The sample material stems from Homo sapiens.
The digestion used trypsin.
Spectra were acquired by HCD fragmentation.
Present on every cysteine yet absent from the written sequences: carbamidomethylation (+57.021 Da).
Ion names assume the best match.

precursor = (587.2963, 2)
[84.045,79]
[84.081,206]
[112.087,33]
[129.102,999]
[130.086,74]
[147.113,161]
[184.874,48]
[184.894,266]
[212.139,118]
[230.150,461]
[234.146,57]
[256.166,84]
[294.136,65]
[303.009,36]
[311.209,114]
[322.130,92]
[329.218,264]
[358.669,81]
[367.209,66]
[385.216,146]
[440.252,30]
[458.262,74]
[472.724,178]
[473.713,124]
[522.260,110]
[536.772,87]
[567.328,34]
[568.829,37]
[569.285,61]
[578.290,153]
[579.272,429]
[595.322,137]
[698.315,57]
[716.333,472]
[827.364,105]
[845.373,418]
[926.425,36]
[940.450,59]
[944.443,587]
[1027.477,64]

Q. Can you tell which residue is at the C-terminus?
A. K, that is, lysine.

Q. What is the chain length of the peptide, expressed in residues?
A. The peptide is 12 residues long.

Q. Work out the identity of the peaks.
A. 147.113: y_1 +K, 234.146: y_2 +S, 579.272: y_7, 716.333: y_8 +H, 358.669: y_8^2, 845.373: y_9 +E, 944.443: y_10 +V, 472.724: y_10^2, 536.772: y_11^2 +K, 230.150: b_2 +TK, 329.218: b_3 +V, 458.262: b_4 +E, 595.322: b_5 +H, 940.450: b_10, 1027.477: b_11 +S, 129.102: y_1-H2O, 130.086: y_1-NH3, 698.315: y_8-H2O, 827.364: y_9-H2O, 926.425: y_10-H2O, 212.139: b_2-H2O, 311.209: b_3-H2O, 440.252: b_4-H2O, 567.328: a_5, 578.290: parent-H2O^2, 84.045: imm E-H2O, 84.081: imm K-NH3

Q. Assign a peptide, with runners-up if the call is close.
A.
- TKVEHGGSSGSK - secure

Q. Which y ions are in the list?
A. y1, y2, y7, y8, y9, y10 and y11.

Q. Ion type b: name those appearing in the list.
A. b2, b3, b4, b5, b10 and b11.

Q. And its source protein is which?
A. Transcription initiation factor IIE subunit beta (GTF2E2, P29084), residues 41 to 52.

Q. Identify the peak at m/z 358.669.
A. The signal at m/z 358.669 is annotated y_8^2: the last 8 residues (HGGSSGSK), charge 2+.